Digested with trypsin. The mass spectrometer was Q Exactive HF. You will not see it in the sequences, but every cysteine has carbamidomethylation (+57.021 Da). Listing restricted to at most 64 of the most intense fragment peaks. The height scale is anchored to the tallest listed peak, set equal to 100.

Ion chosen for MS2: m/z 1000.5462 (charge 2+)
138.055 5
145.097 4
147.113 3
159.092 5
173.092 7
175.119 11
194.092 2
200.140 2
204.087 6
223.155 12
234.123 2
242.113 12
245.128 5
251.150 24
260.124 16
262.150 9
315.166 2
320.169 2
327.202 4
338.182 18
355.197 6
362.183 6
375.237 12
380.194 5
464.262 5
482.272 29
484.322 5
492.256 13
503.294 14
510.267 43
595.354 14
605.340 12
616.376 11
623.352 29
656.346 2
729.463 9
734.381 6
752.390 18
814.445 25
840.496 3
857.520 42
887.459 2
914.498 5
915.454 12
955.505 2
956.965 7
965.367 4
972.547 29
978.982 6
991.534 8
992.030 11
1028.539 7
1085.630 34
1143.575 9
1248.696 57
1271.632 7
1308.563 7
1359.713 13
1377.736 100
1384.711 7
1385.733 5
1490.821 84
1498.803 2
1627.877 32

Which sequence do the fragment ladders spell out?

Precursor m/z 1000.5462, charge 2+, neutral mass 1999.078 Da.

y series, C-terminal residue first, counted from water plus a proton (19.018):
y1 175.119: +156.101 = R
y2 262.150: +87.031 = S
y3 375.237: +113.087 = L/I
y4 503.294: +128.057 = Q
y5 616.376: +113.082 = L/I
y6 729.463: +113.087 = L/I
y7 857.520: +128.057 = Q
y8 972.547: +115.027 = D
y9 1085.630: +113.083 = L/I
y10 1248.696: +163.066 = Y
y11 1377.736: +129.040 = E
y12 1490.821: +113.085 = L/I
y13 1627.877: +137.056 = H
Final y -> MH+: 372.21 = a stretch that the mass alone does not identify

The b ladder begins at 1.007 (a proton) and is read from the N-terminus:
b2 173.092: +172.085 = a gap that fits A + T (order open)
b3 260.124: +87.032 = S
b5 510.267: +250.143 = a gap that fits H + L/I (order open)
b6 623.352: +113.085 = L/I
b7 752.390: +129.038 = E
b8 915.454: +163.064 = Y
b9 1028.539: +113.085 = L/I
b10 1143.575: +115.036 = D
b11 1271.632: +128.057 = Q
b12 1384.711: +113.079 = L/I

Between the cleavages of b 260.124 and y 1627.877, by the precursor mass: 113.09 = L/I

The steps fix [172.085]SLHLEYLDQLLQLSR, where a mass stands for residues that they leave open. Read L as L or I.

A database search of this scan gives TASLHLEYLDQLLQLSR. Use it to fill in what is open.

TA accounts for the 172.085 gap (calc. 172.085).
The peptide's calculated mass is 1999.074 Da.

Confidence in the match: 0.99
Fragment matches: 1377.736 [y11] | 1490.821 [y12] | 1248.696 [y10] | 510.267 [b5] | 857.520 [y7] | 1085.630 [y9] | 1627.877 [y13] | 623.352 [b6] | 482.272 [a5] | 972.547 [y8] | 814.445 [y13++] | 251.150 [int LH] | 752.390 [b7] | 338.182 [int SLH] | 260.124 [b3] | 595.354 [a6] | 503.294 [y4] | 492.256 [b5-H2O] | 242.113 [b3-H2O] | 223.155 [int LH-CO] | 915.454 [b8] | 375.237 [y3] | 605.340 [b6-H2O] | 175.119 [y1] | 616.376 [y5] | 992.030 [parent-NH3++] | 262.150 [y2] | 1143.575 [b10] | 729.463 [y6] | 991.534 [parent-H2O++] | 1384.711 [b12] | 173.092 [b2] | 1271.632 [b11] | 1028.539 [b9] | 362.183 [int HLE-H2O] | 355.197 [b4-H2O] | 734.381 [b7-H2O] | 245.128 [y2-NH3] | 914.498 [y15++] | 380.194 [int HLE] | 145.097 [a2] | 840.496 [y7-NH3] | 320.169 [int SLH-H2O] | 887.459 [a8]